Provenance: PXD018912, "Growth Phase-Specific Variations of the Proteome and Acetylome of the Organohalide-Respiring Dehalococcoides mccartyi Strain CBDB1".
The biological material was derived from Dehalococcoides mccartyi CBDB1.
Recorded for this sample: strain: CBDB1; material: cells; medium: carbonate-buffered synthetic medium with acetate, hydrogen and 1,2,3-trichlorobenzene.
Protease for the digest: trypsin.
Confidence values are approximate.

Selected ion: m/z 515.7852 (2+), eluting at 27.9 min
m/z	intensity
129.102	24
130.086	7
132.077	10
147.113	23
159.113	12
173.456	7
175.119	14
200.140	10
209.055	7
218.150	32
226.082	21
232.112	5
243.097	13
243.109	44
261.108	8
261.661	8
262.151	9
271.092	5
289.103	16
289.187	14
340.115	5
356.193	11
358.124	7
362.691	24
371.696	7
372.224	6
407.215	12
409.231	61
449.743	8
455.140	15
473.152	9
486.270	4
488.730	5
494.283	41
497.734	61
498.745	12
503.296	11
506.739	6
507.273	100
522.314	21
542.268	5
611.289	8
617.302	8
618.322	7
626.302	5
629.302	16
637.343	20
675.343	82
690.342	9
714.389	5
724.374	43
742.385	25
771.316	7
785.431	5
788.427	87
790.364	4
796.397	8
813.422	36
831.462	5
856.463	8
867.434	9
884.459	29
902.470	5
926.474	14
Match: (carb)-RAEAASLAAK (prob. 0.75)
Neutral mass: 1029.556 Da
Assignments:
147.113 y1
218.150 y2
289.187 y3
831.462 y9
542.268 b5
629.302 b6
742.385 b7
371.696 b7^2+
813.422 b8
407.215 b8^2+
884.459 b9
129.102 y1-18
130.086 y1-17
200.140 y2-18
611.289 b6-18
724.374 b7-18
362.691 b7-18^2+
796.397 b8-17
867.434 b9-17
714.389 a7
785.431 a8
856.463 a9
507.273 precursor-17^2+